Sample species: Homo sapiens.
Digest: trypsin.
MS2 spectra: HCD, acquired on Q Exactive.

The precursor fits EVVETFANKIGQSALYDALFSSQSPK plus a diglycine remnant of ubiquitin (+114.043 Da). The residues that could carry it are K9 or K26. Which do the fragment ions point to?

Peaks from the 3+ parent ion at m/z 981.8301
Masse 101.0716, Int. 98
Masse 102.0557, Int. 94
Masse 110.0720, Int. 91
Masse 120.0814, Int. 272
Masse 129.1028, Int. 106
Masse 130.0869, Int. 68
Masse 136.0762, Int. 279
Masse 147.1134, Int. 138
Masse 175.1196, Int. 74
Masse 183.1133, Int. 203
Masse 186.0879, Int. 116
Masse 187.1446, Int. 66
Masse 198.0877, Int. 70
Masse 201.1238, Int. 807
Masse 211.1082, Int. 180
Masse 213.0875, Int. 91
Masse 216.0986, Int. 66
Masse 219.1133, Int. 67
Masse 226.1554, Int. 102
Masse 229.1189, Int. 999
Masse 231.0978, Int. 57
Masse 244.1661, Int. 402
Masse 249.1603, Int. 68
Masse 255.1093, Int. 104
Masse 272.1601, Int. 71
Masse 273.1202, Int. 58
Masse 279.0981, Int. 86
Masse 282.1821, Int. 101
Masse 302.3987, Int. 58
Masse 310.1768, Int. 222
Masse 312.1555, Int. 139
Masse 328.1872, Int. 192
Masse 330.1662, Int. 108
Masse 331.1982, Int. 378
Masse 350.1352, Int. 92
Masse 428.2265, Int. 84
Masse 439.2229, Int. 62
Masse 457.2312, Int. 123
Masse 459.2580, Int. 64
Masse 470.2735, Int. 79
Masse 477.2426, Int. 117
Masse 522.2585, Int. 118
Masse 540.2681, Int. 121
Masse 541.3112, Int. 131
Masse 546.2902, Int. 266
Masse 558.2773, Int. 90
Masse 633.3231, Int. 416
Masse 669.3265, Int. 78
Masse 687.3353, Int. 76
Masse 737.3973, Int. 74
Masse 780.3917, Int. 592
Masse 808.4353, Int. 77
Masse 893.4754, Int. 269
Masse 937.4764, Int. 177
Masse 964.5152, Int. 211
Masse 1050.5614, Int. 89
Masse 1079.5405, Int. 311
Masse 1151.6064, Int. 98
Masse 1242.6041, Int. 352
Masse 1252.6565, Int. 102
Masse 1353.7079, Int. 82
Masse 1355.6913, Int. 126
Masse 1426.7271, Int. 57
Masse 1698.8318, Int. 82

Supporting ion data: y2+ at 244.1661, y6+ at 633.3231 and y7+ at 780.3917. Fit: K9, not K26. It sits on K9: EVVETFANK[GG]IGQSALYDALFSSQSPK.

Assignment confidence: 99%
Ions assigned:
101.0716 immonium Q
102.0557 a1+
120.0814 immonium F
129.1028 y1-H2O+
130.0869 y1-NH3+
136.0762 immonium Y
147.1134 y1+
186.0879 int. AN
198.0877 int. QS-H2O
201.1238 a2+
211.1082 b2-H2O+
213.0875 int. ET-H2O
216.0986 int. QS
219.1133 int. FA
226.1554 y2-H2O+
229.1189 b2+
231.0978 int. ET
244.1661 y2+
255.1093 int. GQS-H2O
272.1601 int. SAL
273.1202 int. GQS
279.0981 int. YD
310.1768 b3-H2O+
312.1555 int. VET-H2O
328.1872 b3+
330.1662 int. VET
331.1982 y3+
350.1352 int. YDA
428.2265 int. ANK[GG]
439.2229 b4-H2O+
457.2312 b4+
459.2580 y4+
470.2735 int. NK[GG]I
541.3112 int. ANK[GG]I
546.2902 y5+
558.2773 b5+
633.3231 y6+
687.3353 b6-H2O+
780.3917 y7+
893.4754 y8+
964.5152 y9+
1079.5405 y10+
1242.6041 y11+
1355.6913 y12+
1426.7271 y13+
1698.8318 y16+